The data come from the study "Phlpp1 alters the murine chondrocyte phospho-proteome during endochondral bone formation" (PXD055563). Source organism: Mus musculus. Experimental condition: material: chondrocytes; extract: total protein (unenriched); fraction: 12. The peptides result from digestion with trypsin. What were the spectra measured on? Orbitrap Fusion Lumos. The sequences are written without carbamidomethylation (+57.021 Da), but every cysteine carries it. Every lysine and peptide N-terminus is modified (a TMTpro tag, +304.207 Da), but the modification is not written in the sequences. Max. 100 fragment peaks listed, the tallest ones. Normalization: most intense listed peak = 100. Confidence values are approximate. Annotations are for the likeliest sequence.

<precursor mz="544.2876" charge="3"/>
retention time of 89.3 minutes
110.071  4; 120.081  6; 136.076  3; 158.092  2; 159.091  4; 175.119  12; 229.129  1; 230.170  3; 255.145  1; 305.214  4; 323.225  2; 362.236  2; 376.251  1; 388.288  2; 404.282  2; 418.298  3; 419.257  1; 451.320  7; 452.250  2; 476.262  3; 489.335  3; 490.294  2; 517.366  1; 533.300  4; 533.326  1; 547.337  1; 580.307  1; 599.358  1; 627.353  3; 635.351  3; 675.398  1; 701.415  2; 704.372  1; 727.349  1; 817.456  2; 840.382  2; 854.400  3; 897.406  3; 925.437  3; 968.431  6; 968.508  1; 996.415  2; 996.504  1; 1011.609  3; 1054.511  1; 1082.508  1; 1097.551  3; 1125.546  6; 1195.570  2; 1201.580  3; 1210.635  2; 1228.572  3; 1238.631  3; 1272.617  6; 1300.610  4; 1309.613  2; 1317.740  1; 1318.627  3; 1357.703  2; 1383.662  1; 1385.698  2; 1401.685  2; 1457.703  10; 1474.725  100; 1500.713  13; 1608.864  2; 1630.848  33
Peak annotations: 175.119 (y(1)), 635.351 (y(5)), 419.257 (b(1)), 533.300 (b(2)), 996.504 (b(7)), 1125.546 (b(8)), 1238.631 (b(9)), 1385.698 (b(10)), 158.092 (y(1)-NH3), 229.129 (y(2)-NH3), 840.382 (y(7)-NH3), 897.406 (y(8)-NH3), 1195.570 (y(11)-NH3), 968.508 (a(7)), 1097.551 (a(8)), 1210.635 (a(9)), 1357.703 (a(10)), 1630.848 (prec), 120.081 (imm. F), 305.214 (tag ion)
What it could be: {"NNLAGAEELFAR plus a sodium ion in place of a proton (+21.982 Da), site not determined": "90%"}
Neutral mass: 1629.841 Da